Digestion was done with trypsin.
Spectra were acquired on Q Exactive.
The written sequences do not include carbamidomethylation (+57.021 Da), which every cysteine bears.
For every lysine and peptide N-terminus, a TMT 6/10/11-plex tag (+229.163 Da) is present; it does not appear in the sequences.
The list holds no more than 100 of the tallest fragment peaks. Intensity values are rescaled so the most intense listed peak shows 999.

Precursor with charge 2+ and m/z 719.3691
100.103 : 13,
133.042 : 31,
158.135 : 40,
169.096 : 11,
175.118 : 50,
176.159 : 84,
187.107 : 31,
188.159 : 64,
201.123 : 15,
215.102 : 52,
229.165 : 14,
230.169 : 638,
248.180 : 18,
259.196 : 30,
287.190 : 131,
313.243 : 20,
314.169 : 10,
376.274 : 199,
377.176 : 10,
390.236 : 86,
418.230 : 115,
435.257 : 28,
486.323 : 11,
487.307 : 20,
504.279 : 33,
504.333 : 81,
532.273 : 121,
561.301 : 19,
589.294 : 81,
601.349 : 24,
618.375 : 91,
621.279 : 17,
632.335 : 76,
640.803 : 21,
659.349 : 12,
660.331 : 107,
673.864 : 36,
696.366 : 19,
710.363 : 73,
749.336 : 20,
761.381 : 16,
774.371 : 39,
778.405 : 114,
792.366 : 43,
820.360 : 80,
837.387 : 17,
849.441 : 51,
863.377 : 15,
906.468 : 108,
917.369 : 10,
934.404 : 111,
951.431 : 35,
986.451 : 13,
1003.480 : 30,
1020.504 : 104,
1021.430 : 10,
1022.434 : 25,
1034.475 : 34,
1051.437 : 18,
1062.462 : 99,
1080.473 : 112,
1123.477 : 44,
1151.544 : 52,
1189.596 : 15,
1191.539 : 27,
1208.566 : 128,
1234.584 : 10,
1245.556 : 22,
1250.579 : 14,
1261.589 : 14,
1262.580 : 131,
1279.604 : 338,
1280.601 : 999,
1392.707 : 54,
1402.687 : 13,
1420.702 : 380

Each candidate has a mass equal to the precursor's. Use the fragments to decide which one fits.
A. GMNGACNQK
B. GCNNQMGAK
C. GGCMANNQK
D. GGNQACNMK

A
b and y ions matched: 16 for A, 6 for B, 8 for C and 4 for D.

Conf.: 0.99
Annotated peaks:
133.04 immonium C(cam)
230.17 intact tag
259.20 a1
287.19 b1
376.27 y1
390.24 a2
418.23 b2
486.32 y2-H2O
487.31 y2-NH3
504.28 a3
504.33 y2
532.27 b3
561.30 a4
589.29 b4
601.35 y3-NH3
618.38 y3
632.34 a5
660.33 b5
710.36 precursor-H2O++
761.38 y4-NH3
778.41 y4
792.37 a6
820.36 b6
849.44 y5
906.47 y6
917.37 b7-NH3
934.40 b7
1003.48 y7-NH3
1020.50 y7
1062.46 b8
1151.54 y8